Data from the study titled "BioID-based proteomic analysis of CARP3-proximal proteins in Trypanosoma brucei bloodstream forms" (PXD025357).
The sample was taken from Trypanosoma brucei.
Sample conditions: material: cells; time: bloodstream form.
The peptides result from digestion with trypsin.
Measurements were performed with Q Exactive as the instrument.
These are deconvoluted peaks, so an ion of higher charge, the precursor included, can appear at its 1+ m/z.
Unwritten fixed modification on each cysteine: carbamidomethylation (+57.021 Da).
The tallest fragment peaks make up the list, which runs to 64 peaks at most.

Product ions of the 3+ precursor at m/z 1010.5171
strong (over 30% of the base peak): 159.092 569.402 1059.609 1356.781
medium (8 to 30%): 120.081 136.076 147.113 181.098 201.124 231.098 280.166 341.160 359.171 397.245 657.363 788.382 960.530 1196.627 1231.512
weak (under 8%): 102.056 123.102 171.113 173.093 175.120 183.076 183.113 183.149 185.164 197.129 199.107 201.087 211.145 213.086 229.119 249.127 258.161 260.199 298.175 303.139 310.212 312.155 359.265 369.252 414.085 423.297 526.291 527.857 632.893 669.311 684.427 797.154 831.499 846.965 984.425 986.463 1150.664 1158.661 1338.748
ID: ATWVDSNNLDDITEVPTVVEFDPIVIK
Certainty: very high
PTMs: none
Error: +0.5 ppm
Backbone bonds with an ion: 13 of 26
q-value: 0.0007
Species: Trypanosoma brucei
Neutral mass: 3028.529 Da
Order not fixed by the main ion series: A1-T2, V4-D11, I12-V15, P16-T17, P23-I24
Labelled peaks: {"y1": 147.11, "y2": 260.20, "y3": 359.27, "y5": 569.40, "y6": 684.43, "y7": 831.50, "y8": 960.53, "y9": 1059.61, "y10": 1158.66, "y12": 1356.78, "b2": 173.09, "b3": 359.17, "b11": 1231.51, "y12-H2O": 1338.75, "b3-H2O": 341.16, "internal PT-CO": 171.11, "internal PT-H2O": 181.10, "internal TV-H2O": 183.11, "internal PI-CO": 183.15, "internal VP": 197.13, "internal PT": 199.11, "internal TV": 201.12, "internal PI": 211.15, "internal DP": 213.09, "internal LD": 229.12, "internal TE": 231.10, "internal VPT-H2O": 280.17, "internal VPT": 298.18, "internal PIV": 310.21, "internal VPTV": 397.25, "internal PIVI": 423.30, "internal PTVVE": 526.29, "Imm-E": 102.06, "Imm-F": 120.08, "Imm-W": 159.09}